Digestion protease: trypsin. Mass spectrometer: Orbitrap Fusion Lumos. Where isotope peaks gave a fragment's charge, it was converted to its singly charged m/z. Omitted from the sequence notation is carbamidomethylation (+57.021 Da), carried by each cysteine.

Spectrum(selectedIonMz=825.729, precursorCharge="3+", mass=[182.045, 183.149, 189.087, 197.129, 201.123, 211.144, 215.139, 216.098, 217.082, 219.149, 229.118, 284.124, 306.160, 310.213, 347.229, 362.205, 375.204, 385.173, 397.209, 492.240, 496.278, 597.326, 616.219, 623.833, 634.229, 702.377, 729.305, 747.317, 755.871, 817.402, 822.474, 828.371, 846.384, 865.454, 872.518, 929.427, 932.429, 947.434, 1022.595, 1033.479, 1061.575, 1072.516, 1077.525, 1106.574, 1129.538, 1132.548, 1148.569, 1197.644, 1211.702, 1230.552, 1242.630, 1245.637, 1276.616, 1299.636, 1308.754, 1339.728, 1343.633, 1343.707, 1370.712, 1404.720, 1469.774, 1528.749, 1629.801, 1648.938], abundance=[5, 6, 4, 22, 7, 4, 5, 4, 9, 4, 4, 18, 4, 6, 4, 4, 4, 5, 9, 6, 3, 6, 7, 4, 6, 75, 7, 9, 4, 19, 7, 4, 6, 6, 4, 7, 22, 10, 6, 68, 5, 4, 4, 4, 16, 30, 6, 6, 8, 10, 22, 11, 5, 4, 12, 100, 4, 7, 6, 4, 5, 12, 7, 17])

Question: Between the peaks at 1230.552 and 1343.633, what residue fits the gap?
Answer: Observed 113.081, residue mass 113.084, matched to leucine or isoleucine (L/I).

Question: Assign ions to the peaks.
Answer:
int(PI-CO) 183.149
a2 189.087
int(VT) 201.123
int(PI) 211.144
int(SQ) 216.098
b2 217.082
int(PGE) 284.124
y2 306.160
int(TPGE) 385.173
int(PGEL) 397.209
y3 492.240
int(PGELV) 496.278
int(PGELVT) 597.326
b6-H2O 616.219
b6 634.229
y5 702.377
b7-H2O 729.305
b7 747.317
y13-H2O++ 755.871
y6 817.402
b8-H2O 828.371
b8 846.384
b9-H2O 929.427
y7 932.429
b9 947.434
y8 1033.479
y19-H2O++ 1077.525
y9 1132.548
b12 1230.552
y10 1245.637
b13 1343.633
y13 1528.749
y14 1629.801

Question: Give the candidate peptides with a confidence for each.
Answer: SESDSQIVTPGELVTDDPIWMR
Certainty: high, 99%

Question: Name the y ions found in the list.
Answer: y2, y3, y5, y6, y7, y8, y9, y10, y13 and y14.

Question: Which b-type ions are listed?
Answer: b2, b6, b7, b8, b9, b12 and b13.